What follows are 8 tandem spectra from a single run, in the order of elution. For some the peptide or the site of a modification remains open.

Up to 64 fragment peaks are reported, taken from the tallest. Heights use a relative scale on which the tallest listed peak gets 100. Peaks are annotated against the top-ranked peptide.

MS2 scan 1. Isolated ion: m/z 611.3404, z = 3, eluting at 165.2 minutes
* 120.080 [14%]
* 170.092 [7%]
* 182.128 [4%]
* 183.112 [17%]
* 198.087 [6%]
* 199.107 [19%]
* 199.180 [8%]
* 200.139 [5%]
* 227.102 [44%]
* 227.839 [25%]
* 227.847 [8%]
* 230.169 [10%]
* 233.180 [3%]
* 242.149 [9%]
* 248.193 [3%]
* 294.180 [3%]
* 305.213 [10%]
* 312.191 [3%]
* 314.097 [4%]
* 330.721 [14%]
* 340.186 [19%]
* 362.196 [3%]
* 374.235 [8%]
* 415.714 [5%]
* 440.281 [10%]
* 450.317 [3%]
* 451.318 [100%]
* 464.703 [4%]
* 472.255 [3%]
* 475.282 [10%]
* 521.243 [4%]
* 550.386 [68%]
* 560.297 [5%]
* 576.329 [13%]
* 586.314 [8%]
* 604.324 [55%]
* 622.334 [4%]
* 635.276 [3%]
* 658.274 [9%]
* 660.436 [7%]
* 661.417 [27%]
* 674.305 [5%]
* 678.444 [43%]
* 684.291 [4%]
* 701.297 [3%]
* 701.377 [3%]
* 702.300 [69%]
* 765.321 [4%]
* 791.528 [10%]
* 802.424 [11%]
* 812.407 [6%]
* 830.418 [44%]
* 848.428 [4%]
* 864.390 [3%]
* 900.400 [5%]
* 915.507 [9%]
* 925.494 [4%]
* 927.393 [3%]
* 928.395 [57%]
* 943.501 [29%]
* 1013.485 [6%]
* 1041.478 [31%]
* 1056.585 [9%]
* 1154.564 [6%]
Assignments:
ion	m/z
y1	451.318
y2	550.386
y3	678.444
y4	791.528
b3	702.300
b5	928.395
b6	1041.478
b7	1154.564
y3-18	660.436
y3-17	661.417
b2-98	475.282
b3-98	604.324
b3-18	684.291
b4-98	701.377
b5-98	830.418
b6-98	943.501
b7-98	1056.585
a3	674.305
a5	900.400
a6	1013.485
internal EP-28	199.107
internal EP	227.102
internal IQ	242.149
internal PEL	340.186
intact tag	305.213
Top hit: [TMTpro]-S[Phospho]TEPELIQVK[TMTpro]
Estimated confidence: medium
Other possibilities: [TMTpro]-ST[Phospho]EPELIQVK[TMTpro] (very low)
The peaks do not settle the modification site.

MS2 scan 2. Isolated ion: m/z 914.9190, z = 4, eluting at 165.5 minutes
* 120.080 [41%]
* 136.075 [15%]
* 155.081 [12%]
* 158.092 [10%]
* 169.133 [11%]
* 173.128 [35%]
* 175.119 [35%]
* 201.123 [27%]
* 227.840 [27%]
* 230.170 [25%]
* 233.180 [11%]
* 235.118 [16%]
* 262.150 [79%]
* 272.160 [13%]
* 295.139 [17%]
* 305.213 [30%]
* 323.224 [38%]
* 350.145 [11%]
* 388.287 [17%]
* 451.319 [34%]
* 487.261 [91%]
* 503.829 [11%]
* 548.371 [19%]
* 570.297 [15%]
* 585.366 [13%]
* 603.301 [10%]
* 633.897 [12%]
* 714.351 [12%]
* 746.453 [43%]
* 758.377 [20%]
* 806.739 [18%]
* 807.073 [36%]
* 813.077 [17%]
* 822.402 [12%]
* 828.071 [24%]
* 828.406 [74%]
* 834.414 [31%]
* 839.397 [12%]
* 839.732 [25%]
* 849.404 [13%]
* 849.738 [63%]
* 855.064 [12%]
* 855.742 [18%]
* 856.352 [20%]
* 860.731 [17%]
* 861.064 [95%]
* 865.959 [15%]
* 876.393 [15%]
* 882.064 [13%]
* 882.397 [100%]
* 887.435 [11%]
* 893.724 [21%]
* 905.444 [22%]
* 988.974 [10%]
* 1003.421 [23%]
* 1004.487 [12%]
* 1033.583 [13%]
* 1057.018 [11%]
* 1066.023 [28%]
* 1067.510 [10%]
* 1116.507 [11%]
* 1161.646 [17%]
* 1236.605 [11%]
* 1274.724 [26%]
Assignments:
ion	m/z
y1	175.119
y5	487.261
y8	856.352
y9	1003.421
y10	1116.507
b8	1033.583
b9	1161.646
b10	1274.724
y1-17	158.092
y6-98	570.297
y8-98	758.377
y9-98	905.444
b17-98^2	1066.023
a3	548.371
internal AIS	272.160
internal PHD	350.145
imm(F)	120.080
imm(Y)	136.075
intact tag	305.213
Top hit: [TMTpro]-TVAISDAAQLPHDYC[Carbamidomethyl]TT[Phospho]PGGTLFSTT[Phospho]PGGTR
Estimated confidence: low
Other possibilities: [TMTpro]-TVAISDAAQLPHDYC[Carbamidomethyl]T[Phospho]TPGGTLFSTT[Phospho]PGGTR (very low)
The peaks do not settle the modification site.

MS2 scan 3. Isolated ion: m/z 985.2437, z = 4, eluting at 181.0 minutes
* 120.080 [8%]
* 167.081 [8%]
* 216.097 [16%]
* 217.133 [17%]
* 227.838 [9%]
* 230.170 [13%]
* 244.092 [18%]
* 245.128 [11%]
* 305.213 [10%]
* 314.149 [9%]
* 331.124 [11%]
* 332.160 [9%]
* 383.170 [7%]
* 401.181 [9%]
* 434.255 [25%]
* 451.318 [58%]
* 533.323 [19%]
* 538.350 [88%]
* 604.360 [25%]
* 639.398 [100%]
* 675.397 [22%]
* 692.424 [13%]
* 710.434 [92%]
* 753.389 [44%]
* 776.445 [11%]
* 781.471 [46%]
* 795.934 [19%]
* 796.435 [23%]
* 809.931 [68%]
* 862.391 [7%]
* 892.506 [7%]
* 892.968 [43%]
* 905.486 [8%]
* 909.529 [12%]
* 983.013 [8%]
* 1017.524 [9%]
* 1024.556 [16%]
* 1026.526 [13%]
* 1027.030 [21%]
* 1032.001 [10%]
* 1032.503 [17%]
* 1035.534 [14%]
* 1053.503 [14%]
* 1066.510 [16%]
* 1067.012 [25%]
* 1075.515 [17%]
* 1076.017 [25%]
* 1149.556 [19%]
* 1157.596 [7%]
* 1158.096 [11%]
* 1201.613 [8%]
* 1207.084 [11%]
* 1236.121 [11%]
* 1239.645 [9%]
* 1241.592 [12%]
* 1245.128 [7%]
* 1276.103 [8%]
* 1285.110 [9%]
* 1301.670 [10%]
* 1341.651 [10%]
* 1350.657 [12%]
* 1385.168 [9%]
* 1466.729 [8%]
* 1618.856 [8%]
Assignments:
ion	m/z
y1	451.318
y2	538.350
y3	639.398
y4	710.434
y5	781.471
y6	909.529
y7	1024.556
y9	1239.645
b1	434.255
b2	533.323
b3	604.360
b4	675.397
b5	776.445
b6	905.486
b8	1149.556
b11^2	753.389
b12	1618.856
b12^2	809.931
y4-18	692.424
y6-17	892.506
b14-98^2	892.968
b16-18^2	1032.001
b17-98^2	1035.534
b17-18^2	1075.515
b17-17^2	1076.017
b19-98^2	1157.596
b20-17^2	1241.592
b21-17^2	1285.110
b22-17^2	1341.651
b23-17^2	1385.168
internal SQ	216.097
internal PF-28	217.133
internal QD	244.092
internal PF	245.128
internal SPF-18	314.149
internal SQD	331.124
internal SPF	332.160
imm(F)	120.080
intact tag	305.213
b16-18^2 iso1	1032.503
b19-98^2 iso1	1158.096
Top hit: [TMTpro]-EVAATEEDVTRLPS[Phospho]PTSPFSSLSQDQAATSK[TMTpro]
Estimated confidence: fairly high
Other possibilities: [TMTpro]-EVAATEEDVTRLPSPTS[Phospho]PFSSLSQDQAATSK[TMTpro] (very low)
The peaks do not settle the modification site.
Molecular formula: C153[13C]14H272N39[15N]4O63P
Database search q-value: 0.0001

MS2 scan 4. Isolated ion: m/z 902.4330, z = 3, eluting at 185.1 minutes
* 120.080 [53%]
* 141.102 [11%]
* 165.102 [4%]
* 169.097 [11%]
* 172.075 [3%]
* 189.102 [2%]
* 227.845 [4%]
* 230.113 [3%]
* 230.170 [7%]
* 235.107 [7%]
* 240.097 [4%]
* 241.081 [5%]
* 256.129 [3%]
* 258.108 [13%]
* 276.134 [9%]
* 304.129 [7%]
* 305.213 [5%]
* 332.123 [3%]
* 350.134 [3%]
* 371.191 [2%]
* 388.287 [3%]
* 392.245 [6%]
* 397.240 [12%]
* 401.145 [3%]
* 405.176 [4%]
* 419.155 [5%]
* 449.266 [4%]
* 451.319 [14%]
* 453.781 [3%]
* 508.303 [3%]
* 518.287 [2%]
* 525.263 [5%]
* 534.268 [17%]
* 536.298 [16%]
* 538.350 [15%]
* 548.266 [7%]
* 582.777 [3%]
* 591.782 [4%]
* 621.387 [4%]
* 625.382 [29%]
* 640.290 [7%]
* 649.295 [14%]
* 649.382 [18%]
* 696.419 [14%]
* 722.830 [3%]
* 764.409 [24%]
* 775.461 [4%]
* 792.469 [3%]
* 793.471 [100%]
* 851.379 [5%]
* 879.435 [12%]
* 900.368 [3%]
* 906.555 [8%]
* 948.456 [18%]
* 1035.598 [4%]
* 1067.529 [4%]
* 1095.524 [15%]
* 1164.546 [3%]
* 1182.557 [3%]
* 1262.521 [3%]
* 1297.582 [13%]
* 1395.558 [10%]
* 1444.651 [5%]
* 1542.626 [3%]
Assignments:
ion	m/z
y1	451.319
y2	538.350
y3	625.382
y4	696.419
y5	793.471
y5^2	397.240
y6	906.555
y6^2	453.781
y7	1035.598
b1	392.245
b2	449.266
b3	536.298
b4	649.382
b5	764.409
b6	879.435
b10	1395.558
b11	1542.626
y5-18	775.461
b3-18	518.287
b7-98	948.456
b8-98	1095.524
b9-98	1182.557
b9-18	1262.521
b10-98	1297.582
b11-98	1444.651
a3	508.303
a4	621.387
internal PA-28	141.102
internal PA	169.097
internal QE-28	230.113
internal FS	235.107
internal QE-18	240.097
internal PAS	256.129
internal QE	258.108
internal FQ	276.134
internal FSD-18	332.123
internal FSD	350.134
internal QEL	371.191
internal FQE	405.176
imm(F)	120.080
intact tag	305.213
Top hit: [TMTpro]-SGSLDDS[Phospho]FSDFQELPASSK[TMTpro]
Estimated confidence: high
Molecular formula: C102[13C]14H180N23[15N]4O44P
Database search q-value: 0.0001

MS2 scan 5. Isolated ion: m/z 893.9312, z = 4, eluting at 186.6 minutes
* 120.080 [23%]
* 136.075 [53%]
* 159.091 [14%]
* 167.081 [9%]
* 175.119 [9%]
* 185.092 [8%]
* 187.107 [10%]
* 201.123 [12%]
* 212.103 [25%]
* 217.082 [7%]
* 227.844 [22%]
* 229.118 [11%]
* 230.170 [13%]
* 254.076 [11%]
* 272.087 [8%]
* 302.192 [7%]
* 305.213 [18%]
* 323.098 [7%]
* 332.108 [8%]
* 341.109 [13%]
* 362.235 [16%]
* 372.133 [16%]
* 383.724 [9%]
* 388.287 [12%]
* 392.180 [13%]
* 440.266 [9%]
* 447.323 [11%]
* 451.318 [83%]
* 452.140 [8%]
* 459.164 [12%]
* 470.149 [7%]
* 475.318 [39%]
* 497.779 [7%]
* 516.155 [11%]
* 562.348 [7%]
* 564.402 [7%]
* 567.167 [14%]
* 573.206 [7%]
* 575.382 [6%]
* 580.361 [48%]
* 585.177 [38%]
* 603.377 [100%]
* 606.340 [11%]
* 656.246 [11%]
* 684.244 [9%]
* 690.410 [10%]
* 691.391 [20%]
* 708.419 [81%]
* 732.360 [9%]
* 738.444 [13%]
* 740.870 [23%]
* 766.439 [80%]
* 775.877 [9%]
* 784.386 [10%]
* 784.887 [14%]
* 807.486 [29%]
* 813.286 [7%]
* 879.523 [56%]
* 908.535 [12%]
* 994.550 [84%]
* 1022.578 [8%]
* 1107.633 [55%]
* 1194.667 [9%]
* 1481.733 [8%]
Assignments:
ion	m/z
y1	451.318
y2	580.361
y3	708.419
y4	807.486
y5	908.535
y6	1022.578
y10^2	740.870
y11^2	784.386
b1	362.235
b2	475.318
b3	603.377
b4	766.439
b5	879.523
b6	994.550
b7	1107.633
b8	1194.667
y2-18	562.348
y3-18	690.410
y3-17	691.391
y10-17^2	732.360
y11-17^2	775.877
a2	447.323
a3	575.382
a4	738.444
internal SP-18	167.081
internal SP	185.092
internal VS	187.107
internal LS	201.123
internal PN	212.103
internal SE	217.082
internal ID	229.118
internal DSE	332.108
internal PNC[Carbamidomethyl]	372.133
internal YID	392.180
internal SPNC[Carbamidomethyl]	459.164
internal PNC[Carbamidomethyl]SN	573.206
imm(Y)	136.075
intact tag	305.213
y11^2 iso1	784.887
Top hit: [TMTpro]-GIQYIDLSS[Phospho]DSEDVVSPNC[Carbamidomethyl]SNTVQEK[TMTpro]
Estimated confidence: very low
Other possibilities: [TMTpro]-GIQYIDLSSDS[Phospho]EDVVSPNC[Carbamidomethyl]SNTVQEK[TMTpro] (very low); [TMTpro]-GIQYIDLSSDSEDVVS[Phospho]PNC[Carbamidomethyl]SNTVQEK[TMTpro] (very low)
The peaks do not settle the modification site.

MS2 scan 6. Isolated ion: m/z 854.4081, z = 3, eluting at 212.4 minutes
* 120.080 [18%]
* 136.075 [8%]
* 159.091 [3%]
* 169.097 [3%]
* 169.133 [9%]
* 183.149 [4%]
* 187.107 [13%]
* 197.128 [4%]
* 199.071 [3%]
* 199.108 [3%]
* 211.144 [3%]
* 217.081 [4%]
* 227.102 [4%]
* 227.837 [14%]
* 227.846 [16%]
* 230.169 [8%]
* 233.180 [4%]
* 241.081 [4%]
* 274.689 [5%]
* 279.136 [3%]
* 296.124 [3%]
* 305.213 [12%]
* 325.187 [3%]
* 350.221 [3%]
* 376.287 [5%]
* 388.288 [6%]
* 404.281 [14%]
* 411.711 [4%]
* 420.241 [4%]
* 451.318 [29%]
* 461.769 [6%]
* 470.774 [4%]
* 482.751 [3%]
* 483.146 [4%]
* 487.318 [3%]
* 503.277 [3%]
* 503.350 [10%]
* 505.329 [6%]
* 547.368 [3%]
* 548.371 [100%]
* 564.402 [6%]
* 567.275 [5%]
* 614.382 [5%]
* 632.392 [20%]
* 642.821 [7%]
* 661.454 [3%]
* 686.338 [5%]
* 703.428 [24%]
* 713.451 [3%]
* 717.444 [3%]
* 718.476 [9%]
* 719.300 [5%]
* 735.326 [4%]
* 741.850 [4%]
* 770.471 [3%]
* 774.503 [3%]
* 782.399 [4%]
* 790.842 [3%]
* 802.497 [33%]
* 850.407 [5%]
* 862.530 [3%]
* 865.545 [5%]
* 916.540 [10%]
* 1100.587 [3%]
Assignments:
ion	m/z
y1	451.318
y2	548.371
y2^2	274.689
y3	661.454
y4	718.476
y5	865.545
b1	404.281
b2	503.350
b3	632.392
b4	703.428
b5	802.497
b6	916.540
b3-18	614.382
b8-98	1100.587
a1	376.287
a5	774.503
internal IP-28	183.149
internal IP	211.144
imm(F)	120.080
intact tag	305.213
Top hit: [TMTpro]-VVEAVNS[Phospho]DSDS[Phospho]EFGIPK[TMTpro]
Estimated confidence: low
Other possibilities: [TMTpro]-VVEAVNS[Phospho]DS[Phospho]DSEFGIPK[TMTpro] (very low); [TMTpro]-VVEAVNSDS[Phospho]DS[Phospho]EFGIPK[TMTpro] (very low)
The peaks do not settle the modification site.

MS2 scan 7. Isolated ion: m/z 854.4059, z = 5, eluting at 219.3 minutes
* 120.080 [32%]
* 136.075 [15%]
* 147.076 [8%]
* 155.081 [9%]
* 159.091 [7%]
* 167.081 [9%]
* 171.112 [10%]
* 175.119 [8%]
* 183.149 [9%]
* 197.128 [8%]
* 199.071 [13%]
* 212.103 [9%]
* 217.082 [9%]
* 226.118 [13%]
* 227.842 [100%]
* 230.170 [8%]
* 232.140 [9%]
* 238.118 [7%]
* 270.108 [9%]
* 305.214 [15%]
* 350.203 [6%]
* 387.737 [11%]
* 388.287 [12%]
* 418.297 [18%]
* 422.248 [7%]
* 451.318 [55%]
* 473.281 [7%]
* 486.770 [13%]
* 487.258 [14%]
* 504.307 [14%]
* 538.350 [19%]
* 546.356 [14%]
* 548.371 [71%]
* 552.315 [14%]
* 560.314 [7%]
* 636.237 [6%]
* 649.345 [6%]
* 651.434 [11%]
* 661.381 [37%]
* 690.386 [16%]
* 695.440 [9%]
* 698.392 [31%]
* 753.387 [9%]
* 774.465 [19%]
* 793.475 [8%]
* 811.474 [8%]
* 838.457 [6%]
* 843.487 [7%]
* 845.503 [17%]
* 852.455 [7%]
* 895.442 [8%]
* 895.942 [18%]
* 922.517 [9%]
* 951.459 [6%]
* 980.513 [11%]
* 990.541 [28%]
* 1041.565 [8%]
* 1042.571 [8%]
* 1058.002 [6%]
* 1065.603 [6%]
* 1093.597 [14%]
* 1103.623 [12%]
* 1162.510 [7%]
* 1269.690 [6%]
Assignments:
ion	m/z
y1	175.119
y2	232.140
y5	473.281
y7	698.392
y8	811.474
y10	1041.565
y17^2	895.442
b1	418.297
b2	546.356
b3	661.381
b4	774.465
b6	990.541
b7	1103.623
b5-18	843.487
internal PDG	270.108
internal PDGDHN	636.237
intact tag	305.214
y10 iso1	1042.571
Top hit: [TMTpro]-LQDISELLATGAGLS[Phospho]ES[Phospho]EAEPDGDHNITELPQAVAGR
Estimated confidence: very low
Other possibilities: [TMTpro]-LQDISELLAT[Phospho]GAGLSES[Phospho]EAEPDGDHNITELPQAVAGR (very low); [TMTpro]-LQDISELLAT[Phospho]GAGLS[Phospho]ESEAEPDGDHNITELPQAVAGR (very low)
The peaks do not settle the modification site.

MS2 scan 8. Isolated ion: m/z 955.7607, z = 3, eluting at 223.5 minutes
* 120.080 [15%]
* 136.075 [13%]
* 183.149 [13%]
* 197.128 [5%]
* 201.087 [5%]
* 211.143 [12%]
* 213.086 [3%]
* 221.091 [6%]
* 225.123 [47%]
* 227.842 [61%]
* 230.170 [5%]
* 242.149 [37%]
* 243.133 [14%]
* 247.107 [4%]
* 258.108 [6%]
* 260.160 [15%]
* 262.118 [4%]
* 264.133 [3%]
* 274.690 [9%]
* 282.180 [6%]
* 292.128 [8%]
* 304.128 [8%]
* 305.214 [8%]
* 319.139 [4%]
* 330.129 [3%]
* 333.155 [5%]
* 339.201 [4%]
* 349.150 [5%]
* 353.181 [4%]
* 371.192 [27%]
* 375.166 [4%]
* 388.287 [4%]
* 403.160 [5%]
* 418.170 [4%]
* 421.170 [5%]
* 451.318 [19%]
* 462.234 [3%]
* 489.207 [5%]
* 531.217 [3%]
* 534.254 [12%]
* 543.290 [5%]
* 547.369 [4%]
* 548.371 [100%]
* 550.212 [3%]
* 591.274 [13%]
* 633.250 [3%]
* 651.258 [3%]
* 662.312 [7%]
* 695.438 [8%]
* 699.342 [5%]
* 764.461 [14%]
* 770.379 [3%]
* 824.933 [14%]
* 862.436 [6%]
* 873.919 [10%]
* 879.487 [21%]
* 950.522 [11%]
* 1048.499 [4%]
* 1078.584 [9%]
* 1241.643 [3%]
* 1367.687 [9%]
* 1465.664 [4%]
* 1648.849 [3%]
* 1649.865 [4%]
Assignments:
ion	m/z
y1	451.318
y2	548.371
y2^2	274.690
y3	695.438
y4	862.436
y6	1048.499
b2	243.133
b3	371.192
b4	534.254
b5	591.274
b6	662.312
y4-98	764.461
y5-98	879.487
y6-98	950.522
y8-98	1078.584
y9-98	1241.643
y11-98	1465.664
y14-98^2	873.919
b2-18	225.123
b3-18	353.181
internal PL-28	183.149
internal AE	201.087
internal PL	211.143
internal YG	221.091
internal LQ	242.149
internal GAE	258.108
internal QY-28	264.133
internal PLA	282.180
internal QY	292.128
internal AEE	330.129
internal PLAG	339.201
internal QYG	349.150
internal YGAE	421.170
internal LQYG	462.234
imm(F)	120.080
imm(Y)	136.075
intact tag	305.214
Top hit: [Acetyl]-SLQYGAEETPLAGS[Phospho]YGAADS[Phospho]FPK[TMTpro]
Estimated confidence: medium
Other possibilities: [Acetyl]-SLQYGAEET[Phospho]PLAGSYGAADS[Phospho]FPK[TMTpro] (very low)
The peaks do not settle the modification site.

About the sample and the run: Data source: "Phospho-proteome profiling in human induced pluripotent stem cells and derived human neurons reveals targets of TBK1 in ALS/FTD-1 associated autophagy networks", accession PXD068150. Material from Homo sapiens was analysed. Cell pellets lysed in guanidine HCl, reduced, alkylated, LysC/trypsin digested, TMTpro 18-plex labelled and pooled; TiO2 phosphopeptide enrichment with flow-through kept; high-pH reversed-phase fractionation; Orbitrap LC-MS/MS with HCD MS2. Recorded for this sample: method: TMTpro 18-plex, Orbitrap HCD MS2. Proteolytic enzyme: trypsin. Fragmentation technique: HCD.